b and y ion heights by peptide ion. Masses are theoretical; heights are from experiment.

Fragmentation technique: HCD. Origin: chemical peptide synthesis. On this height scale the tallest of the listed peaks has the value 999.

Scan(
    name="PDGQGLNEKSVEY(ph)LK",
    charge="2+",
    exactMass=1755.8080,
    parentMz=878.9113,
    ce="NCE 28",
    ions={147.113: (120, "y1"), 213.087: (70, "b2"), 260.197: (140, "y2"), 270.108: (60, "b3"), 398.167: (170, "b4"), 455.188: (20, "b5"), 503.227: (220, "y3"), 568.273: (110, "b6"), 627.802: (40, "b12++"), 632.269: (140, "y4"), 680.331: (60, "y11++"), 682.315: (70, "b7"), 731.338: (100, "y5"), 749.317: (180, "b13++"), 772.871: (999, "y13++"), 805.859: (100, "b14++"), 811.358: (100, "b8"), 818.370: (260, "y6"), 939.453: (110, "b9"), 946.465: (150, "y7"), 1026.485: (40, "b10"), 1075.507: (90, "y8"), 1125.553: (80, "b11"), 1189.550: (230, "y9"), 1254.596: (130, "b12"), 1302.634: (60, "y10"), 1359.656: (170, "y11"), 1497.626: (80, "b13"), 1544.736: (20, "y13"), 1610.710: (40, "b14")}
)

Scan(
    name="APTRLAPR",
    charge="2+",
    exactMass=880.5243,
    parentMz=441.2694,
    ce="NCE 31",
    ions={169.097: (265, "b2"), 175.119: (836, "y1"), 272.172: (306, "y2"), 305.687: (61, "b6++"), 306.701: (102, "y5++"), 343.209: (265, "y3"), 357.224: (122, "y6++"), 405.751: (367, "y7++"), 426.246: (367, "b4"), 456.293: (591, "y4"), 539.330: (306, "b5"), 610.367: (999, "b6"), 707.420: (204, "b7")}
)

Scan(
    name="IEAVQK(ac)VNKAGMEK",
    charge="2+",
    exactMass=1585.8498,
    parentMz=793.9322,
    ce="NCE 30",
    ions={147.113: (200, "y1"), 243.134: (619, "b2"), 276.155: (130, "y2"), 314.171: (939, "b3"), 407.196: (50, "y3"), 413.239: (240, "b4"), 464.217: (270, "y4"), 523.787: (60, "y9++"), 535.254: (290, "y5"), 541.298: (70, "b5"), 587.816: (310, "y10++"), 637.350: (490, "y11++"), 663.349: (220, "y6"), 672.869: (999, "y12++"), 711.404: (180, "b6"), 737.390: (400, "y13++"), 777.392: (529, "y7"), 810.472: (50, "b7"), 876.461: (519, "y8"), 1046.566: (539, "y9"), 1174.625: (669, "y10"), 1180.668: (50, "b11"), 1273.693: (160, "y11"), 1311.709: (60, "b12"), 1344.730: (200, "y12")}
)

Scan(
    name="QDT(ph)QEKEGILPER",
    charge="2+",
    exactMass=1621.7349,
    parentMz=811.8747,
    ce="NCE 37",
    ions={175.119: (509, "y1"), 401.214: (999, "y3"), 425.107: (60, "b3"), 514.298: (490, "y4"), 627.382: (100, "y5"), 684.404: (909, "y6"), 813.446: (799, "y7"), 941.541: (539, "y8"), 1070.584: (360, "y9"), 1198.643: (120, "y10")}
)

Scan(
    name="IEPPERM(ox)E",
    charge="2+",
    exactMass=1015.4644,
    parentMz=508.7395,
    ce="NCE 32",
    ions={243.134: (140, "b2"), 339.150: (100, "y5++"), 387.676: (999, "y6++"), 451.197: (10, "y3"), 580.240: (20, "y4"), 677.292: (270, "y5"), 774.345: (390, "y6")}
)

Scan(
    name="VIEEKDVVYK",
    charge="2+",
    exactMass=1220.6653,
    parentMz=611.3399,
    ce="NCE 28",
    ions={147.113: (180, "y1"), 213.160: (330, "b2"), 310.176: (280, "y2"), 342.202: (70, "b3"), 409.245: (60, "y3"), 440.742: (30, "y7++"), 471.245: (40, "b4"), 505.264: (250, "y8++"), 508.313: (100, "y4"), 561.806: (539, "y9++"), 599.340: (20, "b5"), 623.340: (110, "y5"), 714.367: (100, "b6"), 751.435: (160, "y6"), 813.435: (130, "b7"), 880.477: (270, "y7"), 912.504: (160, "b8"), 1009.520: (999, "y8"), 1075.567: (70, "b9"), 1122.604: (80, "y9")}
)

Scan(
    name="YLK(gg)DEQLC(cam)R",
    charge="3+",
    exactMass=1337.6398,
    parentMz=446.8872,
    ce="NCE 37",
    ions={175.119: (490, "y1"), 224.620: (30, "y3++"), 277.155: (90, "b2"), 317.663: (10, "b4++"), 335.150: (989, "y2"), 448.234: (999, "y3"), 519.293: (90, "b3"), 531.753: (30, "y7++"), 576.292: (360, "y4"), 634.320: (30, "b4"), 705.335: (350, "y5"), 763.362: (20, "b5"), 820.362: (549, "y6"), 1062.500: (40, "y7")}
)

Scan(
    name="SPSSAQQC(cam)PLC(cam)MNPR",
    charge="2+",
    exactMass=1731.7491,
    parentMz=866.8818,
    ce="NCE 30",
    ions={175.119: (30, "y1"), 185.092: (130, "b2"), 272.124: (80, "b3"), 272.172: (250, "y2"), 359.156: (90, "b4"), 386.215: (140, "y3"), 430.193: (90, "b5"), 517.255: (150, "y4"), 558.252: (150, "b6"), 677.286: (230, "y5"), 686.310: (130, "b7"), 687.807: (20, "y11++"), 790.370: (70, "y6"), 823.366: (170, "y14++"), 846.341: (120, "b8"), 887.423: (999, "y7"), 1047.453: (729, "y8"), 1175.512: (460, "y9"), 1303.570: (310, "y10"), 1374.608: (170, "y11"), 1461.640: (100, "y12"), 1548.672: (140, "y13")}
)

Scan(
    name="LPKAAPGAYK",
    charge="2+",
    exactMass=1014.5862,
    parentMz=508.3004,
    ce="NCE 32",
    ions={147.113: (470, "y1"), 211.144: (110, "b2"), 310.176: (180, "y2"), 339.239: (40, "b3"), 403.232: (300, "y8++"), 410.276: (50, "b4"), 451.758: (999, "y9++"), 535.287: (669, "y5"), 606.325: (280, "y6"), 677.362: (789, "y7"), 706.425: (80, "b8"), 805.457: (549, "y8"), 869.488: (40, "b9")}
)

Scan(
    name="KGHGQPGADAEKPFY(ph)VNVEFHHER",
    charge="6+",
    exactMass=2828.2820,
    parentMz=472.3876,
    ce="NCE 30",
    ions={175.119: (300, "y1"), 186.124: (240, "b2"), 221.114: (90, "y3++"), 245.130: (90, "b8+++"), 254.635: (270, "b5++"), 289.643: (559, "y4++"), 303.161: (90, "b6++"), 304.162: (200, "y2"), 331.672: (500, "b7++"), 363.178: (529, "y5++"), 367.191: (659, "b8++"), 424.704: (569, "b9++"), 425.214: (340, "b13+++"), 427.699: (360, "y6++"), 441.220: (999, "y3"), 460.223: (340, "b10++"), 474.237: (270, "b14+++"), 477.233: (420, "y7++"), 508.263: (589, "b5"), 524.744: (230, "b11++"), 534.255: (360, "y8++"), 551.912: (130, "y12+++"), 555.247: (200, "b15+++"), 578.279: (500, "y4"), 626.284: (100, "b17+++"), 637.318: (110, "b13++"), 662.337: (100, "b7"), 710.852: (280, "b14++"), 725.348: (490, "y5"), 827.364: (190, "y12++"), 832.367: (290, "b15++"), 848.401: (120, "b9"), 854.390: (380, "y6"), 919.438: (100, "b10"), 1048.481: (140, "b11")}
)